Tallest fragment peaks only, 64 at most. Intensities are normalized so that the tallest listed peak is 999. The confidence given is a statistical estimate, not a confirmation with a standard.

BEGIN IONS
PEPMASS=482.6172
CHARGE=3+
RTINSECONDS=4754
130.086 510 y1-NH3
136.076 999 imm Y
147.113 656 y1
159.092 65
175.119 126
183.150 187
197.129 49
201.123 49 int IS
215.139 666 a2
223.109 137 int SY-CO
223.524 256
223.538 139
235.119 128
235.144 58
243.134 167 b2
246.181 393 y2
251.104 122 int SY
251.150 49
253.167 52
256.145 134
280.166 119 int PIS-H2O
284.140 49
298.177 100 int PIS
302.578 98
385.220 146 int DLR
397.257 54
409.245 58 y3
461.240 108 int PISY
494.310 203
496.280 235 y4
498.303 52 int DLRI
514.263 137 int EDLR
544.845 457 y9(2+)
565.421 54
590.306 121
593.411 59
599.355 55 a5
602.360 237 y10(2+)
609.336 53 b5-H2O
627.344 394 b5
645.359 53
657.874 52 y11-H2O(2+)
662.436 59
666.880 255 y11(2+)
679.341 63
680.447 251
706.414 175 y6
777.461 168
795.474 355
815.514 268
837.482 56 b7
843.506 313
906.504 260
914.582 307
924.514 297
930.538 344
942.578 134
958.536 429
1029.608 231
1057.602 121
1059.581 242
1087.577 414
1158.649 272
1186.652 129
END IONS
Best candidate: LEDLRIPISYVK
Probability: 99%
PTMs: none | Explained intensity: 49% | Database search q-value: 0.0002 | Precursor neutral mass: 1444.830 Da | Residues the ladder does not order: L4-R5

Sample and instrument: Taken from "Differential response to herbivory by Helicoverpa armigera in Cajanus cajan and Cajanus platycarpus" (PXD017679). Biological source: Cajanus cajan. Protease used: trypsin. Data acquired on Q Exactive HF.